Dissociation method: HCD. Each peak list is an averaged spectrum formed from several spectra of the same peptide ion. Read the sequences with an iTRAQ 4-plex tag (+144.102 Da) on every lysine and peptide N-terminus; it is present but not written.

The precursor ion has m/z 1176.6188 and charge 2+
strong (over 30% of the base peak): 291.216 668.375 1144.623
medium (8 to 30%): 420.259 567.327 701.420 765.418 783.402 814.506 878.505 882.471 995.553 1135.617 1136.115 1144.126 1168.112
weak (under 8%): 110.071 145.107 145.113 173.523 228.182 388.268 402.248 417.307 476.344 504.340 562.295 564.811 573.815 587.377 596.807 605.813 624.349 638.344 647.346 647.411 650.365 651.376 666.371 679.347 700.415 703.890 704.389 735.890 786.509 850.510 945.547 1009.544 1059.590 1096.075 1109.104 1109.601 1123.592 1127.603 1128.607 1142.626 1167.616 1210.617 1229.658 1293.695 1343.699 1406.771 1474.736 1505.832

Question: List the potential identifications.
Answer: KSM[Oxidation]NIMNSFLVDTFEK
Probability correct: 99%

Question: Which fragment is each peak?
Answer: whole tag = 145.107; y1 = 291.216; y2-18 = 402.248; b1 = 417.307; y2 = 420.259; a2 = 476.344; b2 = 504.340; y3 = 567.327; b3-64 = 587.377; b8-18^2+ = 596.807; b8^2+ = 605.813; y4-18 = 650.365; b3 = 651.376; y4 = 668.375; b9^2+ = 679.347; b4-64 = 701.420; b10^2+ = 735.890; b4 = 765.418; y5 = 783.402; b5-64 = 814.506; a5 = 850.510; b5 = 878.505; y6 = 882.471; b6-64 = 945.547; y7 = 995.553; b6 = 1009.544; b7-64 = 1059.590; b7 = 1123.592; y8 = 1142.626; prec-64^2+ = 1144.623; prec-18^2+ = 1167.616; prec-17^2+ = 1168.112; b8 = 1210.617; y9 = 1229.658; b9-64 = 1293.695; y10 = 1343.699; b10-64 = 1406.771; y11 = 1474.736; b11-64 = 1505.832